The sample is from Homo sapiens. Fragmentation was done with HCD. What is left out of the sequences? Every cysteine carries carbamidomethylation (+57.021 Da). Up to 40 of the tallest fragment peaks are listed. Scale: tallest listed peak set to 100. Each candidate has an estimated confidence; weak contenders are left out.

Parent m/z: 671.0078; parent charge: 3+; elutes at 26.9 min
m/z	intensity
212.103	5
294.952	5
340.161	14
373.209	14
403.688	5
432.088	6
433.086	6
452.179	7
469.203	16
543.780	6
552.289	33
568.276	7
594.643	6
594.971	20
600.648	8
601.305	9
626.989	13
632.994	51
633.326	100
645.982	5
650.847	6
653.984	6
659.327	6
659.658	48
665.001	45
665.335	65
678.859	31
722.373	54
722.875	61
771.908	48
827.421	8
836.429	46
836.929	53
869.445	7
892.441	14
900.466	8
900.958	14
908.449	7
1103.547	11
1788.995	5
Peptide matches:
1) NPQEVSGPVPHGSAHLQEK: highly likely
PTMs: none
Matched intensity: 78%
Bonds covered: 8 of 18
Source protein: PiggyBac transposable element-derived protein 1 (PGBD1, Q96JS3)
Residues: 179-197
Protein's organism: Homo sapiens
Neutral mass: 2010.002 Da
Assigned peaks: b2 (212.10), b3 (340.16), b4-NH3 (452.18), b4 (469.20), y10-NH3 2+ (543.78), y10 2+ (552.29), b5 (568.28), y18 3+ (632.99), y18 3+ isotope (633.33), precursor-H2O 3+ (665.00), precursor-NH3 3+ (665.34), y13 2+ (678.86), y14 2+ (722.37), y14 2+ isotope (722.88), y15 2+ (771.91), y16-H2O 2+ (827.42), y16 2+ (836.43), y16 2+ isotope (836.93), y8 (869.45), y17 2+ (900.47), b9 (908.45), y10 (1103.55)